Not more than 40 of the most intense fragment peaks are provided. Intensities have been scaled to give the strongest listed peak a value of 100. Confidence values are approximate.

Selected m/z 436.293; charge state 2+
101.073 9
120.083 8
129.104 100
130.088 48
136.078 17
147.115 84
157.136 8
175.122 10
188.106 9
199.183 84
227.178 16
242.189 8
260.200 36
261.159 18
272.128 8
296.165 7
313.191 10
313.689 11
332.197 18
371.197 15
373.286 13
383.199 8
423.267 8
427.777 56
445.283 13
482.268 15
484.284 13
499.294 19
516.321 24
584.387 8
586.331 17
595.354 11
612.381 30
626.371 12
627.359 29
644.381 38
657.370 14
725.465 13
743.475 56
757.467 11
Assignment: KGDVVLLK (confidence 90%)
Modifications: none; Matched intensity: 57%; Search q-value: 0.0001; Observed mass: 870.571 Da
Marked peaks: 129.104: y1-H2O, 130.088: y1-NH3, 147.115: y1, 242.189: y2-H2O, 260.200: y2, 272.128: int. GDV, 371.197: int. GDVV, 373.286: y3, 383.199: b4-NH3, 427.777: precursor-NH3++, 482.268: b5-NH3, 499.294: b5, 584.387: a6, 595.354: b6-NH3, 612.381: b6, 725.465: b7, 743.475: y7
Apparently also in the isolation window: IIQALANK (2+, m/z 435.78): 227.178: b2, 261.159: y2, 332.197: y3, 445.283: y4, 516.321: y5, 644.381: y6, 757.467: y7

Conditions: Sample conditions: material: bacterial cells; medium: meat simulation medium; time: exponential growth phase. The enzyme used for digestion was trypsin. Fragment spectra were generated by HCD and measured on Q Exactive HF-X.